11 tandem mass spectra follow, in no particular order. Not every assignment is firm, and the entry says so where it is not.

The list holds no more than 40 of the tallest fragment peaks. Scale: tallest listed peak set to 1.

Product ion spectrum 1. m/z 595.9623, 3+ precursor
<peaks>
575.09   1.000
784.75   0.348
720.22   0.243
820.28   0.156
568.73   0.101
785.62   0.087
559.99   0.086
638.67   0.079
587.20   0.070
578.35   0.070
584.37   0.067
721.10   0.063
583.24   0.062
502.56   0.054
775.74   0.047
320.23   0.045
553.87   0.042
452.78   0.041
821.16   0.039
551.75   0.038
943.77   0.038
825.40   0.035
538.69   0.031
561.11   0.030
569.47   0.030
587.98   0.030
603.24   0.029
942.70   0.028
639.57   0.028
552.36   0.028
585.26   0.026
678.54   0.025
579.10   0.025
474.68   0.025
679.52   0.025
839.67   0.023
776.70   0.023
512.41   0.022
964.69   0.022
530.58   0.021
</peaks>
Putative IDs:
* M[Oxidation]AEYAEQLW[Dioxidation]DLLKK (fair)
Fragment annotation:
<peaks>
575.09   1.000 <?>
784.75   0.348 <y12(2+)>
720.22   0.243 <y11(2+)>
820.28   0.156 <y13(2+) or b13(2+)>
568.73   0.101 <?>
785.62   0.087 <?>
559.99   0.086 <?>
638.67   0.079 <?>
587.20   0.070 <?>
578.35   0.070 <?>
584.37   0.067 <?>
721.10   0.063 <?>
583.24   0.062 <?>
502.56   0.054 <?>
775.74   0.047 <?>
320.23   0.045 <?>
553.87   0.042 <?>
452.78   0.041 <?>
821.16   0.039 <?>
551.75   0.038 <?>
943.77   0.038 <?>
825.40   0.035 <?>
538.69   0.031 <?>
561.11   0.030 <?>
569.47   0.030 <?>
587.98   0.030 <?>
603.24   0.029 <?>
942.70   0.028 <?>
639.57   0.028 <?>
552.36   0.028 <?>
585.26   0.026 <?>
678.54   0.025 <?>
579.10   0.025 <?>
474.68   0.025 <?>
679.52   0.025 <?>
839.67   0.023 <?>
776.70   0.023 <?>
512.41   0.022 <?>
964.69   0.022 <?>
530.58   0.021 <?>
</peaks>

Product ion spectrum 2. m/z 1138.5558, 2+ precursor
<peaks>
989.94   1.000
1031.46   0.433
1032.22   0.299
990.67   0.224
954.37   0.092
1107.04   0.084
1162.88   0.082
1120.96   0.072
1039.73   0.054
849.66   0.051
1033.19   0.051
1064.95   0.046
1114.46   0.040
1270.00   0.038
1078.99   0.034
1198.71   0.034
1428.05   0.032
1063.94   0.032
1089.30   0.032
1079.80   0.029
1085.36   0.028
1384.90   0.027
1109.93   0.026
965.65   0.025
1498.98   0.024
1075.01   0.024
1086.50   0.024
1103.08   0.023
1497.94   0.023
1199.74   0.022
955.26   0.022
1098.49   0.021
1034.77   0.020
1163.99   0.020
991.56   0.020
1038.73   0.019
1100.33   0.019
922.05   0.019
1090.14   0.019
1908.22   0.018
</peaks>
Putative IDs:
* GALQPAQILDASM[Oxidation]DPM[Dioxidation]LLMGR (speculative)
* GALQPAQILDASM[Oxidation]DPMLLM[Dioxidation]GR (speculative)
Positional isomers that this scan does not fully resolve.
Fragment annotation, assuming the first:
<peaks>
989.94   1.000 <b10-H2O>
1031.46   0.433 <?>
1032.22   0.299 <?>
990.67   0.224 <b10-NH3>
954.37   0.092 <y17(2+)>
1107.04   0.084 <?>
1162.88   0.082 <?>
1120.96   0.072 <?>
1039.73   0.054 <?>
849.66   0.051 <y7>
1033.19   0.051 <?>
1064.95   0.046 <?>
1114.46   0.040 <?>
1270.00   0.038 <y11>
1078.99   0.034 <b11>
1198.71   0.034 <y10>
1428.05   0.032 <b14>
1063.94   0.032 <?>
1089.30   0.032 <?>
1079.80   0.029 <b11 13C>
1085.36   0.028 <?>
1384.90   0.027 <y12>
1109.93   0.026 <?>
965.65   0.025 <?>
1498.98   0.024 <y13 13C>
1075.01   0.024 <y19(2+)>
1086.50   0.024 <?>
1103.08   0.023 <?>
1497.94   0.023 <y13>
1199.74   0.022 <y10 13C>
955.26   0.022 <?>
1098.49   0.021 <?>
1034.77   0.020 <?>
1163.99   0.020 <?>
991.56   0.020 <b10-NH3 13C>
1038.73   0.019 <?>
1100.33   0.019 <?>
922.05   0.019 <?>
1090.14   0.019 <?>
1908.22   0.018 <?>
</peaks>

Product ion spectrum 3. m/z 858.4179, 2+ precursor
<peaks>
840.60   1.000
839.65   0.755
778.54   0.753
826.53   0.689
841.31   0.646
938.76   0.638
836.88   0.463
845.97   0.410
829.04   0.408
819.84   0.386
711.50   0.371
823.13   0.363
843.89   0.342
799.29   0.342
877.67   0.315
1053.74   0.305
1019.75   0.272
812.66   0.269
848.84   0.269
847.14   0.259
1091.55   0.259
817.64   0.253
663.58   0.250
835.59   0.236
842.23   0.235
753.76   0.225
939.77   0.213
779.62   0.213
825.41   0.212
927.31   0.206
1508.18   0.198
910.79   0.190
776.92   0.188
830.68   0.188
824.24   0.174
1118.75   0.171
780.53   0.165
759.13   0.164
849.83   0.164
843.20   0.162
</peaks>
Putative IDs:
* AHLM[Oxidation]EIQVN[Deamidated]GGTTAEK (fair)
Fragment annotation:
<peaks>
840.60   1.000 <?>
839.65   0.755 <b7>
778.54   0.753 <y8>
826.53   0.689 <?>
841.31   0.646 <?>
938.76   0.638 <b8>
836.88   0.463 <?>
845.97   0.410 <?>
829.04   0.408 <?>
819.84   0.386 <?>
711.50   0.371 <b6>
823.13   0.363 <y15(2+)>
843.89   0.342 <?>
799.29   0.342 <?>
877.67   0.315 <y9>
1053.74   0.305 <b9>
1019.75   0.272 <?>
812.66   0.269 <?>
848.84   0.269 <?>
847.14   0.259 <?>
1091.55   0.259 <?>
817.64   0.253 <?>
663.58   0.250 <y7>
835.59   0.236 <?>
842.23   0.235 <?>
753.76   0.225 <?>
939.77   0.213 <b8 13C>
779.62   0.213 <y8 13C>
825.41   0.212 <?>
927.31   0.206 <?>
1508.18   0.198 <?>
910.79   0.190 <?>
776.92   0.188 <?>
830.68   0.188 <?>
824.24   0.174 <?>
1118.75   0.171 <y11>
780.53   0.165 <?>
759.13   0.164 <?>
849.83   0.164 <?>
843.20   0.162 <?>
</peaks>

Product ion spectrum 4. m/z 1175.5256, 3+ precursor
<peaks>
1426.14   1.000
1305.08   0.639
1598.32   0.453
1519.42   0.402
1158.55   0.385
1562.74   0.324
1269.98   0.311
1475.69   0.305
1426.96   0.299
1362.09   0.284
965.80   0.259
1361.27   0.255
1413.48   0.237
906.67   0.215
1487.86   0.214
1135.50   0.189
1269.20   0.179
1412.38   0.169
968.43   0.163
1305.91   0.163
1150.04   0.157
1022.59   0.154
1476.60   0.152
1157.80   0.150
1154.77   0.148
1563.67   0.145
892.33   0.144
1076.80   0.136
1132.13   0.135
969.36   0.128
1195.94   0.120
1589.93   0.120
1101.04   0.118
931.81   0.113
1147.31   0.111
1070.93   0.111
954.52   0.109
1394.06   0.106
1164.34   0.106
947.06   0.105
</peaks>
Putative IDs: no confident match

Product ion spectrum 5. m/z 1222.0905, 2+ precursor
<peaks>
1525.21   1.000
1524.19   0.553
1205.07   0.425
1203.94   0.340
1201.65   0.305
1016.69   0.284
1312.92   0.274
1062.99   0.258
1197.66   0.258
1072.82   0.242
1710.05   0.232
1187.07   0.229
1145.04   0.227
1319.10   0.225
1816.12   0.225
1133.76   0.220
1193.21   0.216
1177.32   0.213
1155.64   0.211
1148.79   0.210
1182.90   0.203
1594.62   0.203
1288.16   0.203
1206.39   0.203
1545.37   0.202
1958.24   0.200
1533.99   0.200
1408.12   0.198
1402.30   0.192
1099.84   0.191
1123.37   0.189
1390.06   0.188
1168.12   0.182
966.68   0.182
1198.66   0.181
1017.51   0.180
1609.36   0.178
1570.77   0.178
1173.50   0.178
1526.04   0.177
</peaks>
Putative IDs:
* LAMVMGVFAFENAM[Dioxidation]LNGEPLEK (speculative)
Fragment annotation:
<peaks>
1525.21   1.000 <?>
1524.19   0.553 <y13>
1205.07   0.425 <?>
1203.94   0.340 <?>
1201.65   0.305 <?>
1016.69   0.284 <?>
1312.92   0.274 <?>
1062.99   0.258 <y9>
1197.66   0.258 <?>
1072.82   0.242 <?>
1710.05   0.232 <?>
1187.07   0.229 <?>
1145.04   0.227 <?>
1319.10   0.225 <?>
1816.12   0.225 <?>
1133.76   0.220 <y10>
1193.21   0.216 <?>
1177.32   0.213 <?>
1155.64   0.211 <?>
1148.79   0.210 <?>
1182.90   0.203 <?>
1594.62   0.203 <?>
1288.16   0.203 <?>
1206.39   0.203 <?>
1545.37   0.202 <?>
1958.24   0.200 <b18>
1533.99   0.200 <?>
1408.12   0.198 <?>
1402.30   0.192 <?>
1099.84   0.191 <?>
1123.37   0.189 <?>
1390.06   0.188 <?>
1168.12   0.182 <?>
966.68   0.182 <?>
1198.66   0.181 <?>
1017.51   0.180 <?>
1609.36   0.178 <?>
1570.77   0.178 <?>
1173.50   0.178 <?>
1526.04   0.177 <?>
</peaks>

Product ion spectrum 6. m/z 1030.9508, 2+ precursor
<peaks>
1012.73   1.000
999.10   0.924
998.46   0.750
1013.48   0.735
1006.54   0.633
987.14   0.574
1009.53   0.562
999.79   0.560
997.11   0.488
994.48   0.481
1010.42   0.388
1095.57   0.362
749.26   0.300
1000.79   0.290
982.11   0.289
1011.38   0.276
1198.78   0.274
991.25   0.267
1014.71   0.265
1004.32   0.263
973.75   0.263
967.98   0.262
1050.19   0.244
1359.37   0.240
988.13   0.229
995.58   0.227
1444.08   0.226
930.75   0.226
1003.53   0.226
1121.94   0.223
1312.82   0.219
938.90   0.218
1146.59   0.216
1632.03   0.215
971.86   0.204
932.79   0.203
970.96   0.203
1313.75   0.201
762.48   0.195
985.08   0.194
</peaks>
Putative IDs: no peptide assigned

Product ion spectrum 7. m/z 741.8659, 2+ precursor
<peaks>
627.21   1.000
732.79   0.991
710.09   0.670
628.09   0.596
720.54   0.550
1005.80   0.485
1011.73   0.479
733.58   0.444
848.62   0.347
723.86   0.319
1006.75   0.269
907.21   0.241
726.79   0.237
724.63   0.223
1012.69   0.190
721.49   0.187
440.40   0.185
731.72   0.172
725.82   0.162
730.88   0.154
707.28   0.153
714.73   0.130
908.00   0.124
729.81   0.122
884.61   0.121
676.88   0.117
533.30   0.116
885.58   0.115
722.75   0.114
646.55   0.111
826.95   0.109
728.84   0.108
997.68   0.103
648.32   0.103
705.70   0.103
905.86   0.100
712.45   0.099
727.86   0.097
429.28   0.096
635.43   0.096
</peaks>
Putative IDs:
* M[Oxidation]PNIYN[Deamidated]SLTVTGR (tentative)
Fragment annotation:
<peaks>
627.21   1.000 <?>
732.79   0.991 <prec-H2O(2+)>
710.09   0.670 <?>
628.09   0.596 <?>
720.54   0.550 <?>
1005.80   0.485 <?>
1011.73   0.479 <y9>
733.58   0.444 <?>
848.62   0.347 <y8>
723.86   0.319 <?>
1006.75   0.269 <?>
907.21   0.241 <?>
726.79   0.237 <?>
724.63   0.223 <?>
1012.69   0.190 <y9 13C>
721.49   0.187 <?>
440.40   0.185 <?>
731.72   0.172 <?>
725.82   0.162 <?>
730.88   0.154 <?>
707.28   0.153 <?>
714.73   0.130 <?>
908.00   0.124 <?>
729.81   0.122 <?>
884.61   0.121 <?>
676.88   0.117 <?>
533.30   0.116 <y5>
885.58   0.115 <?>
722.75   0.114 <?>
646.55   0.111 <y6>
826.95   0.109 <?>
728.84   0.108 <?>
997.68   0.103 <?>
648.32   0.103 <?>
705.70   0.103 <?>
905.86   0.100 <?>
712.45   0.099 <?>
727.86   0.097 <?>
429.28   0.096 <?>
635.43   0.096 <b5>
</peaks>

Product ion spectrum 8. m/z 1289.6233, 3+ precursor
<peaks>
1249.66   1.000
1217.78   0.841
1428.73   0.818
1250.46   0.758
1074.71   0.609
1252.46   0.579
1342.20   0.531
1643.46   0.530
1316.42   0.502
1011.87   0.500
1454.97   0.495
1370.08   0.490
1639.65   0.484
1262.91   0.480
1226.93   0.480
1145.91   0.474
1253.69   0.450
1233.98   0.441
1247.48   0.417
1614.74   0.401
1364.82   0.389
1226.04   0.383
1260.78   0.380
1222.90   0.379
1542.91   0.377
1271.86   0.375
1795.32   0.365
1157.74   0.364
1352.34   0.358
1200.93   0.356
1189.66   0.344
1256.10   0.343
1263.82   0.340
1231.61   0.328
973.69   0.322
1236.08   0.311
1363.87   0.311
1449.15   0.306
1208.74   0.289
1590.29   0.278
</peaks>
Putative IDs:
* IGQVALGGSGGNPFLGQQLSQQ[Deamidated]SDYSMATADVVDAEVR (speculative)
* IGQVALGGSGGNPFLGQQLSQ[Deamidated]QSDYSMATADVVDAEVR (speculative)
* IGQVALGGSGGNPFLGQQ[Deamidated]LSQQSDYSMATADVVDAEVR (speculative)
* IGQVALGGSGGNPFLGQ[Deamidated]QLSQQSDYSMATADVVDAEVR (speculative)
Positional isomers that this scan does not fully resolve.
Fragment annotation, assuming the first:
<peaks>
1249.66   1.000 <?>
1217.78   0.841 <?>
1428.73   0.818 <y26(2+)>
1250.46   0.758 <?>
1074.71   0.609 <y10>
1252.46   0.579 <?>
1342.20   0.531 <?>
1643.46   0.530 <y32(2+)>
1316.42   0.502 <?>
1011.87   0.500 <b12>
1454.97   0.495 <?>
1370.08   0.490 <?>
1639.65   0.484 <?>
1262.91   0.480 <?>
1226.93   0.480 <?>
1145.91   0.474 <y11>
1253.69   0.450 <?>
1233.98   0.441 <?>
1247.48   0.417 <?>
1614.74   0.401 <?>
1364.82   0.389 <?>
1226.04   0.383 <?>
1260.78   0.380 <?>
1222.90   0.379 <?>
1542.91   0.377 <y29(2+)>
1271.86   0.375 <?>
1795.32   0.365 <b19>
1157.74   0.364 <y21(2+)>
1352.34   0.358 <?>
1200.93   0.356 <?>
1189.66   0.344 <?>
1256.10   0.343 <?>
1263.82   0.340 <?>
1231.61   0.328 <?>
973.69   0.322 <y9>
1236.08   0.311 <?>
1363.87   0.311 <y13>
1449.15   0.306 <?>
1208.74   0.289 <?>
1590.29   0.278 <b32(2+)>
</peaks>

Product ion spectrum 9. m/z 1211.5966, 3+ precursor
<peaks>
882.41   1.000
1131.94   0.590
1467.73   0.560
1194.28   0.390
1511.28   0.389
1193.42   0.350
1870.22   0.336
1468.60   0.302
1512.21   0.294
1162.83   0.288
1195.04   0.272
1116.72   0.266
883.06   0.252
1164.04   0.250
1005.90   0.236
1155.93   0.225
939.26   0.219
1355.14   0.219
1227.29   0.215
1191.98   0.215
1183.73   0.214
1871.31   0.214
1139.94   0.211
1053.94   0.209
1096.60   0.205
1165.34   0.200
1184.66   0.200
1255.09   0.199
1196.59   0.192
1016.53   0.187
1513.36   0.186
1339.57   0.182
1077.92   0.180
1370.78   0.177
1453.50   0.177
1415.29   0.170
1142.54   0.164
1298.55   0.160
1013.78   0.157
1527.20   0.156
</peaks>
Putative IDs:
* LENALASPGALSFVGVDDIPSGGQN[Deamidated]M[Oxidation]GLVSDLSQEK (tentative)
* LENALASPGALSFVGVDDIPSGGQ[Deamidated]NM[Oxidation]GLVSDLSQEK (speculative)
* LENALASPGALSFVGVDDIPSGGQNM[Oxidation]GLVSDLSQ[Deamidated]EK (speculative)
Positional isomers that this scan does not fully resolve.
Protein match: Uncharacterized protein AO1-1 (AO1-1, D8S343)
Fragment annotation, assuming the first:
<peaks>
882.41   1.000 <y17(2+)>
1131.94   0.590 <y22(2+)>
1467.73   0.560 <y29(2+)>
1194.28   0.390 <?>
1511.28   0.389 <y30(2+)>
1193.42   0.350 <?>
1870.22   0.336 <?>
1468.60   0.302 <?>
1512.21   0.294 <?>
1162.83   0.288 <?>
1195.04   0.272 <?>
1116.72   0.266 <?>
883.06   0.252 <?>
1164.04   0.250 <?>
1005.90   0.236 <?>
1155.93   0.225 <?>
939.26   0.219 <y18(2+)>
1355.14   0.219 <y26(2+)>
1227.29   0.215 <?>
1191.98   0.215 <?>
1183.73   0.214 <?>
1871.31   0.214 <?>
1139.94   0.211 <?>
1053.94   0.209 <y20(2+)>
1096.60   0.205 <a12>
1165.34   0.200 <?>
1184.66   0.200 <?>
1255.09   0.199 <y24(2+)>
1196.59   0.192 <?>
1016.53   0.187 <?>
1513.36   0.186 <?>
1339.57   0.182 <?>
1077.92   0.180 <?>
1370.78   0.177 <b14>
1453.50   0.177 <?>
1415.29   0.170 <?>
1142.54   0.164 <?>
1298.55   0.160 <y25(2+)>
1013.78   0.157 <?>
1527.20   0.156 <?>
</peaks>

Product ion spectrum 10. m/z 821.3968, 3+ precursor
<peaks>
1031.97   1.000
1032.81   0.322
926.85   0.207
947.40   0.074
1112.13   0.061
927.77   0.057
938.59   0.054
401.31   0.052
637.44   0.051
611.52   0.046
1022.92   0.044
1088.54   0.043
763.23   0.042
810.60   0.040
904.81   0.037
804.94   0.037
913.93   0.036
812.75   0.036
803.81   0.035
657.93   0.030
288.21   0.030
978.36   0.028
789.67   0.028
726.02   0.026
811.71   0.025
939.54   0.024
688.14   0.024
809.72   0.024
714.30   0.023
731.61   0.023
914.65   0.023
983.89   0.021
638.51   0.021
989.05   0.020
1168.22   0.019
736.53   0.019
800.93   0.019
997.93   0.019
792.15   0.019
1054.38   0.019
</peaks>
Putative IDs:
* TGEIPIPYKPDVDVDSVEW[Dioxidation]DR (speculative)
Fragment annotation:
<peaks>
1031.97   1.000 <y17(2+)>
1032.81   0.322 <?>
926.85   0.207 <y15(2+)>
947.40   0.074 <?>
1112.13   0.061 <?>
927.77   0.057 <?>
938.59   0.054 <y7>
401.31   0.052 <b4>
637.44   0.051 <y4>
611.52   0.046 <b6>
1022.92   0.044 <?>
1088.54   0.043 <?>
763.23   0.042 <?>
810.60   0.040 <?>
904.81   0.037 <?>
804.94   0.037 <?>
913.93   0.036 <?>
812.75   0.036 <?>
803.81   0.035 <?>
657.93   0.030 <?>
288.21   0.030 <b3>
978.36   0.028 <b18(2+)>
789.67   0.028 <?>
726.02   0.026 <?>
811.71   0.025 <?>
939.54   0.024 <y7 13C>
688.14   0.024 <?>
809.72   0.024 <?>
714.30   0.023 <?>
731.61   0.023 <?>
914.65   0.023 <?>
983.89   0.021 <?>
638.51   0.021 <y4 13C>
989.05   0.020 <?>
1168.22   0.019 <?>
736.53   0.019 <y5>
800.93   0.019 <?>
997.93   0.019 <?>
792.15   0.019 <?>
1054.38   0.019 <?>
</peaks>

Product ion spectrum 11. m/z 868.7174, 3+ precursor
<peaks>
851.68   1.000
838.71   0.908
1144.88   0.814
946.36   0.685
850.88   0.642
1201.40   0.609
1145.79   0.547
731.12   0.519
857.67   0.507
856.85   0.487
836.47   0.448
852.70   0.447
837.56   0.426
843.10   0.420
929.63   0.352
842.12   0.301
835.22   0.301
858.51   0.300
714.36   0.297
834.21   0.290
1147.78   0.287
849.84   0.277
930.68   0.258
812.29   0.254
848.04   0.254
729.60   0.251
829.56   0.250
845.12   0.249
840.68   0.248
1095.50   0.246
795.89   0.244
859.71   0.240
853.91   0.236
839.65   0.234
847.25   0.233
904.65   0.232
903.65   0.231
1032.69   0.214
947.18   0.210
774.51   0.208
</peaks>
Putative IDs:
* VN[Deamidated]GENAQSQSQGQQDEEEDGGVLGK (speculative)
* VNGENAQSQSQGQQ[Deamidated]DEEEDGGVLGK (speculative)
* VNGENAQSQSQGQ[Deamidated]QDEEEDGGVLGK (speculative)
* VNGEN[Deamidated]AQSQSQGQQDEEEDGGVLGK (speculative)
Positional isomers that this scan does not fully resolve.
Fragment annotation, assuming the first:
<peaks>
851.68   1.000 <b16(2+)>
838.71   0.908 <y16(2+)>
1144.88   0.814 <b22(2+) or b11>
946.36   0.685 <y18(2+)>
850.88   0.642 <?>
1201.40   0.609 <b23(2+)>
1145.79   0.547 <?>
731.12   0.519 <y14(2+)>
857.67   0.507 <?>
856.85   0.487 <?>
836.47   0.448 <?>
852.70   0.447 <?>
837.56   0.426 <?>
843.10   0.420 <?>
929.63   0.352 <b9>
842.12   0.301 <?>
835.22   0.301 <?>
858.51   0.300 <?>
714.36   0.297 <b7>
834.21   0.290 <?>
1147.78   0.287 <y11>
849.84   0.277 <?>
930.68   0.258 <b9 13C>
812.29   0.254 <?>
848.04   0.254 <?>
729.60   0.251 <b14(2+)>
829.56   0.250 <?>
845.12   0.249 <?>
840.68   0.248 <?>
1095.50   0.246 <?>
795.89   0.244 <?>
859.71   0.240 <?>
853.91   0.236 <?>
839.65   0.234 <?>
847.25   0.233 <?>
904.65   0.232 <?>
903.65   0.231 <y9>
1032.69   0.214 <y10>
947.18   0.210 <?>
774.51   0.208 <y8>
</peaks>

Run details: The sample originates from Selaginella moellendorffii. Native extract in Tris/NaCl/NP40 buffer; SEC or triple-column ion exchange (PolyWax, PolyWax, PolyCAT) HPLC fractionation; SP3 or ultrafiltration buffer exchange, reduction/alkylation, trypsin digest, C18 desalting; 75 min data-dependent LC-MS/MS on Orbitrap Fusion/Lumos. Cleaved with trypsin. The experiment used Orbitrap Fusion Lumos as its mass spectrometer. Fragment m/z values are accurate only to about 0.5.